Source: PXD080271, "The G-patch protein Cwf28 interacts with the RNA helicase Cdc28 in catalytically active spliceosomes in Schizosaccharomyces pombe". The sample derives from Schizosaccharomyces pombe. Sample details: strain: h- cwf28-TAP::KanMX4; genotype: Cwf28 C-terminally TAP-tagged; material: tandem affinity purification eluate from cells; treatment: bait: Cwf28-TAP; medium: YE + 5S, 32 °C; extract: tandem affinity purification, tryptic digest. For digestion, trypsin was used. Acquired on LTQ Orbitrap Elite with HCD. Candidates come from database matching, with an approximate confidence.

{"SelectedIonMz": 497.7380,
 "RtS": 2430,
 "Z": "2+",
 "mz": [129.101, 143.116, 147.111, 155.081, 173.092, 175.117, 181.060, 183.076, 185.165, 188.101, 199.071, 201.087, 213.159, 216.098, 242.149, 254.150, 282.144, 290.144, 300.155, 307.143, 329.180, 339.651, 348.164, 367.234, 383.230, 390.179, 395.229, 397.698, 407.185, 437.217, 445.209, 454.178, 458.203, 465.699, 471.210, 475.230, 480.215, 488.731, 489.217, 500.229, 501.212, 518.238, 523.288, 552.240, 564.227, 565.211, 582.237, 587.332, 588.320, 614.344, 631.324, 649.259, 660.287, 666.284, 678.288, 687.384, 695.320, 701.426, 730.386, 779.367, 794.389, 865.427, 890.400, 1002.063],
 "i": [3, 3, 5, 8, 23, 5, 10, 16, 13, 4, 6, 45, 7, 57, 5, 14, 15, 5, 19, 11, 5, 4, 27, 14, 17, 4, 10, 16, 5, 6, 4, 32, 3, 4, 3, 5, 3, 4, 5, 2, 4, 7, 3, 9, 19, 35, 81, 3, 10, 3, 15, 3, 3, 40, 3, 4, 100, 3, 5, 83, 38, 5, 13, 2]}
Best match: EAVIQM(ox)C(cam)K
Assignment confidence: near certain
Modifications: oxidation on M6 and carbamidomethylation on C7
Protein: Elongator complex protein 1 (elp1, O59704)
Location: 1022-1029
Species: Schizosaccharomyces pombe
Precursor neutral mass: 993.461 Da
Residues the ladder does not order: none
Peak annotations:
mz,ion
129.101,y1-18
147.111,y1
173.092,a2
183.076,b2-18
185.165,internal VI-28
201.087,b2
213.159,internal VI
242.149,internal IQ
282.144,b3-18
300.155,b3
307.143,y2
339.651,y5-17^2+
348.164,y5^2+
390.179,y3-64
395.229,b4-18
397.698,y6^2+
454.178,y3
488.731,parent-18^2+
518.238,y4-64
523.288,b5-18
564.227,y4-18
565.211,y4-17
582.237,y4
631.324,y5-64
678.288,y5-17
695.320,y5
730.386,y6-64
794.389,y6
865.427,y7
Likely interfering peptide: SQLNDFDR [z=2] - y1 175.117, b2 216.098, y2 290.144, b3 329.180, y3 437.217, y4 552.240, y5 666.284, y6 779.367